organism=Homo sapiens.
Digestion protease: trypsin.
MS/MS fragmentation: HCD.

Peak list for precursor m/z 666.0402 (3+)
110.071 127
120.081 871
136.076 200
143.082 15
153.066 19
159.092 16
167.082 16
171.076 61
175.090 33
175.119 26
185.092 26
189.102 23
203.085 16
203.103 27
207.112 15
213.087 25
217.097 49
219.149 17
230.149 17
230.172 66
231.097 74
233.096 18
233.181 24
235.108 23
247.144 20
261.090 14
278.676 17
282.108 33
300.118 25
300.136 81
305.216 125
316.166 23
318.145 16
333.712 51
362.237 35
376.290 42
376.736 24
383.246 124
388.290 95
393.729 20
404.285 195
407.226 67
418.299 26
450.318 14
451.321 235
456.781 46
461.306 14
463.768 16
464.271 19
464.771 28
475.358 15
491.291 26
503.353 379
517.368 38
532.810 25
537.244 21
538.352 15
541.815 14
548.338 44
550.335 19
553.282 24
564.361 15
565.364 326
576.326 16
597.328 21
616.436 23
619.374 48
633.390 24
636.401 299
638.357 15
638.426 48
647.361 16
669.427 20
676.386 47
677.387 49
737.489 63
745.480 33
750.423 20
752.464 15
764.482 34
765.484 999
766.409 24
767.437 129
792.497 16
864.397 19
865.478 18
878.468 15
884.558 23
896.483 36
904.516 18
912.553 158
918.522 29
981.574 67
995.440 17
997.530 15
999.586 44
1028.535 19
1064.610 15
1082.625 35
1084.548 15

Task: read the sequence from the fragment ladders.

Precursor: m/z 666.0402; charge: 3+; neutral mass: 1995.099 Da.

y series (read from the C-terminus; start 19.018, water plus a proton):
y1 451.321: +432.303 = K(+304.21)
y2 565.364: +114.043 = N
y3 636.401: +71.037 = A
y4 767.437: +131.036 = M
y5 896.483: +129.046 = E
y6 997.530: +101.047 = T
How far from the last y ion to MH+? 998.58 = a gap, not read here

b series, read from the N-terminus, beginning at a proton (1.007):
b1 404.285: +403.278 = V with the terminal +304.21
b2 503.353: +99.068 = V
b4 765.484: +262.131 = a gap that could be V + Y
b5 912.553: +147.069 = F
b6 999.586: +87.033 = S

The steps fix [TMTpro]-VV[262.131 Da]FSTEMANK[TMTpro], where a mass stands for residues that they leave open.

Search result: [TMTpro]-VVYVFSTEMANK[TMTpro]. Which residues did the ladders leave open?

YV weighs 262.132, for the gap of 262.131.
Peptide mass: 1995.100 Da (calculated).

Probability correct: 99%
What each peak is: 451.321 = y1, 565.364 = y2, 636.401 = y3, 767.437 = y4, 896.483 = y5, 997.530 = y6, 404.285 = b1, 503.353 = b2, 765.484 = b4, 912.553 = b5, 999.586 = b6, 548.338 = y2-NH3, 619.374 = y3-NH3, 750.423 = y4-NH3, 878.468 = y5-H2O, 981.574 = b6-H2O, 1082.625 = b7-H2O, 376.290 = a1, 475.358 = a2, 638.426 = a3, 737.489 = a4, 884.558 = a5, 175.090 = int MA-CO, 203.085 = int MA, 203.103 = int TE-CO, 207.112 = int FS-CO, 213.087 = int TE-H2O, 217.097 = int FS-H2O, 219.149 = int VF-CO, 231.097 = int TE, 233.096 = int EM-CO, 235.108 = int FS, 247.144 = int VF, 261.090 = int EM, 120.081 = immonium F, 136.076 = immonium Y, 305.216 = whole tag
Looks chimeric with: [TMTpro]-GPPITEAYVTDVLYR/3 at m/z 666.70, with 175.119 = y1, 550.335 = y4, 669.427 = b4, 766.409 = y6, 865.478 = y7